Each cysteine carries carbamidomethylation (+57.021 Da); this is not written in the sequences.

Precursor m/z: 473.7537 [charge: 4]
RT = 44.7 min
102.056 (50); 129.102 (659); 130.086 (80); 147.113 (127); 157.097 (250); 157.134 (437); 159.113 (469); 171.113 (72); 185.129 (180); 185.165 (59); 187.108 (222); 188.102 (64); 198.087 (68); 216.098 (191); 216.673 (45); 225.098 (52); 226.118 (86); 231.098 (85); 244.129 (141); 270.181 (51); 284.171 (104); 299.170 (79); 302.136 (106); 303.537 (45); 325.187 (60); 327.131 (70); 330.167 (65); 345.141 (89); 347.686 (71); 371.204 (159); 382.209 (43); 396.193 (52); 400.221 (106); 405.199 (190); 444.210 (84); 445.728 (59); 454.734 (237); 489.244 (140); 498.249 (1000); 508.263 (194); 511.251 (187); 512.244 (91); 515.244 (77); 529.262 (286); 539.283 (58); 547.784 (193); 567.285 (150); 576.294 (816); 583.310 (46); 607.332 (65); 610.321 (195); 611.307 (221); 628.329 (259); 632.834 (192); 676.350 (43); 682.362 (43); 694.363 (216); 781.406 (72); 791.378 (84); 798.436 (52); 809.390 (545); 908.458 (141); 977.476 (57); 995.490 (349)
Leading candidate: ALNTEVLGVSVDSVHSHK, secure, 99%
Mods: none
Molecular formula: C81H134N24O28
Calculated monoisotopic mass: 1890.9799 Da
Explained intensity: 95%
Bond coverage: 16 of 17
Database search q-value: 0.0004
Precursor neutral mass: 1890.986 Da
Fragment annotation: [(102.056, "imm. E"), (129.102, "y1-H2O"), (130.086, "y1-NH3"), (147.113, "y1"), (157.097, "GV internal"), (157.134, "a2"), (159.113, "VS-CO internal"), (171.113, "LG internal"), (185.129, "b2"), (187.108, "VS internal"), (188.102, "NT-CO internal"), (198.087, "NT-H2O internal"), (216.098, "NT internal"), (225.098, "HS internal"), (226.118, "GVS-H2O internal"), (231.098, "TE internal"), (244.129, "GVS internal"), (270.181, "VLG internal"), (284.171, "y2"), (299.170, "b3"), (302.136, "SVD internal"), (327.131, "NTE-H2O internal"), (330.167, "TEV internal"), (345.141, "NTE internal"), (347.686, "y6^2"), (371.204, "y3"), (382.209, "b4-H2O"), (396.193, "y7-H2O^2"), (400.221, "b4"), (405.199, "y7^2"), (444.210, "NTEV internal"), (445.728, "y8-H2O^2"), (454.734, "y8^2"), (489.244, "y9-H2O^2"), (498.249, "y9^2"), (508.263, "y4"), (511.251, "b5-H2O"), (529.262, "b5"), (547.784, "y10^2"), (567.285, "y11-H2O^2"), (576.294, "y11^2"), (607.332, "y5"), (610.321, "b6-H2O"), (611.307, "b6-NH3"), (628.329, "b6"), (632.834, "y12^2"), (676.350, "y6-H2O"), (694.363, "y6"), (781.406, "b8-NH3"), (791.378, "y7-H2O"), (798.436, "b8"), (809.390, "y7"), (908.458, "y8"), (977.476, "y9-H2O"), (995.490, "y9")]

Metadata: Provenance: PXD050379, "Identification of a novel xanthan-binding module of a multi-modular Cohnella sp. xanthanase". Organism: Cohnella sp. Sample conditions: strain: 56 VKM B-36720; genome: JAZDQE000000000; material: culture supernatant (secretome); extract: in-gel tryptic digest. The peptides come from proteins digested with trypsin. Instrument and fragmentation method: Q Exactive HF, HCD.